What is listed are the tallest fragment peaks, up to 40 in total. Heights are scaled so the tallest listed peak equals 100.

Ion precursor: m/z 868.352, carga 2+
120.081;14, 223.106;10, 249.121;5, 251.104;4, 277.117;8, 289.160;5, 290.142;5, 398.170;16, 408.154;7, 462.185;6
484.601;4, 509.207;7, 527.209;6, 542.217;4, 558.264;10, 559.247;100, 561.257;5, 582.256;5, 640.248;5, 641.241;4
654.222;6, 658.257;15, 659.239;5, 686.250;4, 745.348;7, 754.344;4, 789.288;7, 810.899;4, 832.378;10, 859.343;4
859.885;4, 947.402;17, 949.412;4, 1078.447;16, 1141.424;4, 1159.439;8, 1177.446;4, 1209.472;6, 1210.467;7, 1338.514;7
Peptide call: SYFEMMDSSVPGDN(deam)R
P(correct): 0.85
Could also be: none of these (0.15)
Monoisotopic mass: 1734.6865 Da; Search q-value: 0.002
Ion assignments:
| m/z | ion |
|---|---|
| 120.08 | imm. F |
| 223.11 | a2 |
| 249.12 | internal-FE-28 |
| 251.10 | b2 |
| 277.12 | internal-FE |
| 290.14 | y2 |
| 398.17 | b3 |
| 408.15 | internal-FEM |
| 462.19 | y4 |
| 509.21 | b4-18 |
| 527.21 | b4 |
| 542.22 | y5-17 |
| 559.25 | y5 |
| 640.25 | b5-18 |
| 658.26 | b5 |
| 745.35 | y7 |
| 789.29 | b6 |
| 832.38 | y8 |
| 859.34 | precursor-18(2+) |
| 947.40 | y9 |
| 1078.45 | y10 |
| 1159.44 | b10-18 |
| 1177.45 | b10 |
| 1209.47 | y11 |
| 1210.47 | y11 isotope |
| 1338.51 | y12 |

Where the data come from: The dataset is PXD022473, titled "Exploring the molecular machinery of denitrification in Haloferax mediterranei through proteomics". The origin of the sample is Haloferax mediterranei ATCC 33500. Sample conditions: strain: R-4 (ATCC 33500); material: membrane fraction (detergent micelles); genotype: wild type; treatment: anaerobic with 50 mM nitrate (denitrifying); time: 6 days anaerobic incubation; medium: 20% salt water with 0.5% yeast extract; extract: Triton X-100 solubilised membrane proteins; method: reversed-phase peptide LC, positive ESI QTOF, Auto MS/MS. The digesting enzyme was trypsin. The experiment used CID for fragmentation.